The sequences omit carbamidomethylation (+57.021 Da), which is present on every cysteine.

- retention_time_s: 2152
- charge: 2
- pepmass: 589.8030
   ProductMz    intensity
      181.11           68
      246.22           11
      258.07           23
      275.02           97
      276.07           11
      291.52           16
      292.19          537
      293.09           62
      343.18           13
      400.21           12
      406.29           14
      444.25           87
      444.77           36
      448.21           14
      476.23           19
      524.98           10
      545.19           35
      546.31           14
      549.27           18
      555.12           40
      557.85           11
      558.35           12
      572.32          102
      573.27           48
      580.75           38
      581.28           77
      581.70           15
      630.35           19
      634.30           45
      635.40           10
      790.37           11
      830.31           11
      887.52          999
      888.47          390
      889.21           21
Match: YQPGVVSETAK, good
Modified residues: none; Elemental formula: C52H83N13O18; Calculated monoisotopic mass: 1177.5979 Da; Mass error: -5.5 ppm; Cleavages seen: 2 of 10; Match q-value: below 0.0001
What each peak is: 275.02: b2-NH3, 292.19: b2, 444.25: y9^2, 545.19: b5, 546.31: b5+i, 580.75: precursor-H2O^2, 634.30: y6, 635.40: y6+i, 887.52: y9, 888.47: y9+i

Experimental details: The sample was sourced from Prymnesium parvum. Sample conditions: strain: 12B1; material: lyophilized cell pellet; extract: tryptic peptides (urea/SDS lysate). Protein cleavage by trypsin. The peptide ions were fragmented by CID; the mass spectrometer was Orbitrap Fusion. MS2 resolution: low (0.5 m/z tolerance).